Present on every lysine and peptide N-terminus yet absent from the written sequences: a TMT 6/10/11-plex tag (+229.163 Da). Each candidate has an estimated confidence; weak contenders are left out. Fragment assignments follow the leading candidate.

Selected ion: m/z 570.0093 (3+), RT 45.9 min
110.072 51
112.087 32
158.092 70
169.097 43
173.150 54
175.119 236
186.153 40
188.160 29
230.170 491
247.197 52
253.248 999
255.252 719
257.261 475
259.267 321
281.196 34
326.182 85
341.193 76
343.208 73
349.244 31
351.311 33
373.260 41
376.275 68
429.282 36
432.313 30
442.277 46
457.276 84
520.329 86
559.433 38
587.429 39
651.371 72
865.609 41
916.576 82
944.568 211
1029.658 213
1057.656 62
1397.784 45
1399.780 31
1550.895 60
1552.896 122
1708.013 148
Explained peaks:
376.275  y1+
520.329  y3+
651.371  y4+
587.429  b1+
944.568  b5+
1057.656  b6+
559.433  a1+
916.576  a5+
1029.658  a6+
1708.013  p+
230.170  cleaved tag
Match: KWGGGIMGSK
Confidence in the match: 0.90
PTMs: only the fixed ones
Formula: C69[13C]12H133N16[15N]3O18S
Calculated mass: 1707.0110 Da
Precursor error: -2.9 ppm
Explained intensity: 27%

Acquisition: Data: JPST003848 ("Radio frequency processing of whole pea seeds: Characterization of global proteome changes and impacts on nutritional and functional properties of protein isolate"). The analysed material came from Lathyrus oleraceus subsp. oleraceus. Conditions of this sample: material: seed protein isolate. Proteins were digested with trypsin. Instrument for these spectra: Q Exactive.